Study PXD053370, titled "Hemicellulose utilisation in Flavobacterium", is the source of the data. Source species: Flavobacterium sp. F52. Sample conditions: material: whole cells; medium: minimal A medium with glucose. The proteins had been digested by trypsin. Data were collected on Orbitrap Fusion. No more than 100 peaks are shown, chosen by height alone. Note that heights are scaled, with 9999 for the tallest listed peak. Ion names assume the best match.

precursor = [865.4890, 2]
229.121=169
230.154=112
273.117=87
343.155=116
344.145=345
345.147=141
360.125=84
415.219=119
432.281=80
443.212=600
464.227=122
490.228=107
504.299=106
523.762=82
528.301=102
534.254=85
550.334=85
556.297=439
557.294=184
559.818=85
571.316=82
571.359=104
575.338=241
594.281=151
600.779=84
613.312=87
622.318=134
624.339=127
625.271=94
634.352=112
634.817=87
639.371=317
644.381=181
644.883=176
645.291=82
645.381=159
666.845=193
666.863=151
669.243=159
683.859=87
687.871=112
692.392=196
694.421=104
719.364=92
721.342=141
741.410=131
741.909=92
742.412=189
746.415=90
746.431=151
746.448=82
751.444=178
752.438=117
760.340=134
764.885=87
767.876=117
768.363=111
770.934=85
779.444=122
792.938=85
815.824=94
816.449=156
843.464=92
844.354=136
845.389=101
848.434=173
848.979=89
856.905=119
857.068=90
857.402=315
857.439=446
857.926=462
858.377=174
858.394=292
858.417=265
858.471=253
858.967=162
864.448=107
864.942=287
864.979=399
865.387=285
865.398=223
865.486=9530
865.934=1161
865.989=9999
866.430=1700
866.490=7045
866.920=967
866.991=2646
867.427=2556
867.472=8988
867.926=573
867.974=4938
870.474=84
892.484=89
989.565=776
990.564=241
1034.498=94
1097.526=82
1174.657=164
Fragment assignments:
y4 432.281
y6 +PY 692.392
y7 +S 779.444
y9 +PL 989.565
y12++ +IGK 644.381
y14++ +DV 751.444
b2 +VE 229.121
b3 +D 344.145
b4 +V 443.212
b5 +I 556.297
b6 +G 613.312
b7 +K 741.410
y2-H2O 230.154
y10-H2O++ 550.334
b11-NH3++ 559.818
a4 415.219
a5 528.301
prec++ 865.486
b3 isotope 345.147
y12++ isotope 644.883
y12++ 2nd isotope 645.381
prec++ isotope 865.989
prec++ 2nd isotope 866.490
prec++ 3rd isotope 866.991
y9 isotope 990.564
Call: VEDVIGKPLSPYAITK (confidence 90%)
Modifications: none
Elemental formula: C80H132N18O24
Theoretical neutral mass: 1728.9662 Da
Explained intensity: 52%
Observed mass: 1728.963 Da
Order taken from the database: V1-E2, P8-L9, P11-Y12, A13-K16